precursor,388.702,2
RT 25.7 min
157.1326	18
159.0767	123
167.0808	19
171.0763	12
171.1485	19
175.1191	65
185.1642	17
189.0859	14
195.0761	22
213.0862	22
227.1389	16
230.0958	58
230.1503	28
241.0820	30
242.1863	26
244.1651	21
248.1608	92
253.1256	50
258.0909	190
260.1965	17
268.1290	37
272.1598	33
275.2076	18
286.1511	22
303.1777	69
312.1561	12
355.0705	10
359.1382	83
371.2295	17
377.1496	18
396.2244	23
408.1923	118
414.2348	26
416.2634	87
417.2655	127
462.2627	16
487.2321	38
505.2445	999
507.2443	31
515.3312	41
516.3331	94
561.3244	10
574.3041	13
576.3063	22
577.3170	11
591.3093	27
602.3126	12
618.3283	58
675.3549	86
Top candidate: TGIPC[+57.0215]TK (confidence 99%)
PTMs: carbamidomethylation on C5
Elemental formula: C32H57N9O11S
Theoretical neutral mass: 775.3898 Da
Explained intensity: 66%
Bond coverage: 5 of 6
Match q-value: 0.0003
Organism: Aquifex aeolicus
Observed mass: 775.389 Da
Order not fixed by the main ion series: T6-K7
Ion assignments: y2 = 248.1608, y3 = 408.1923, y4 = 505.2445, y4 2+ = 253.1256, y5 = 618.3283, y6 = 675.3549, b2 = 159.0767, b3 = 272.1598, y2-H2O = 230.1503, y4-H2O = 487.2321, a3 = 244.1651, int PC[+57.0215]-CO = 230.0958, int PC[+57.0215] = 258.0909, int PC[+57.0215]T = 359.1382

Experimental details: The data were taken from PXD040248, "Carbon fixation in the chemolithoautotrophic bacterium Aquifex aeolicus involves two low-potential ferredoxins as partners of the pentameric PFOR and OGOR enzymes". Species: Aquifex aeolicus. The sample: strain: VF5; material: cells; medium: SME mineral medium with thiosulfate under H2/CO2; time: late exponential phase; extract: total protein extract (5% SDS), S-Trap digestion. Digestion enzyme: trypsin. The instrument was Q Exactive, and the fragmentation method was HCD.